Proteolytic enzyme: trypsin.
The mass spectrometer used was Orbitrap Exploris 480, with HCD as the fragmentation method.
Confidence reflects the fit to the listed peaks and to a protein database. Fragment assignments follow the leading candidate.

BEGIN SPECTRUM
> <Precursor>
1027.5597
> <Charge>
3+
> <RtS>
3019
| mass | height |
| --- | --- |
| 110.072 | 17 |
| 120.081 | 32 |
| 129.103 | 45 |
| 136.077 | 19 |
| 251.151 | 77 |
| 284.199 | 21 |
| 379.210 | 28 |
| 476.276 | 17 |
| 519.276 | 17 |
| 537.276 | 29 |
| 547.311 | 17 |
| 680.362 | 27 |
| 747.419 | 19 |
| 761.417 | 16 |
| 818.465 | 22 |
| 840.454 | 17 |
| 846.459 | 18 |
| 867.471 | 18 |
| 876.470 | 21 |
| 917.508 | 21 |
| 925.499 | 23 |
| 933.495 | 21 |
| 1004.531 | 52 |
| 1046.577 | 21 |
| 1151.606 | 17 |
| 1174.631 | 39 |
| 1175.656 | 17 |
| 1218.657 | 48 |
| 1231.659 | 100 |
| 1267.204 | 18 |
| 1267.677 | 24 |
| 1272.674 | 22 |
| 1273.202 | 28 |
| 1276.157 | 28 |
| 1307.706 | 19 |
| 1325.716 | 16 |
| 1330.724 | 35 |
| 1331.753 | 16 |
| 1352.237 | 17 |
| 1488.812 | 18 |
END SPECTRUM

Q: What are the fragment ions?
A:
| m/z | ion |
|---|---|
| 476.28 | y4 |
| 547.31 | y5 |
| 846.46 | y8 |
| 917.51 | y9 |
| 1004.53 | y10 |
| 1174.63 | y12 |
| 1231.66 | y13 |
| 1330.72 | y14 |
| 1488.81 | y16 |
| 1272.67 | y26++ |
| 251.15 | b2 |
| 379.21 | b3 |
| 537.28 | b5 |
| 747.42 | b7 |
| 818.47 | b8 |
| 933.50 | b9 |
| 1046.58 | b10 |
| 761.42 | b14++ |
| 840.45 | b16++ |
| 925.50 | b18++ |
| 1267.68 | b26++ |
| 129.10 | y1-H2O |
| 519.28 | b5-H2O |
| 110.07 | H immonium |
| 120.08 | F immonium |

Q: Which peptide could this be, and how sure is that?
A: LHQGTPLADLKEAFASAVGGISAAEVASLEK
How sure: 0.99
Runners-up: none found

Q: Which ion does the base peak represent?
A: m/z 1231.659 is y13: the last 13 residues (GGISAAEVASLEK), charge 1+.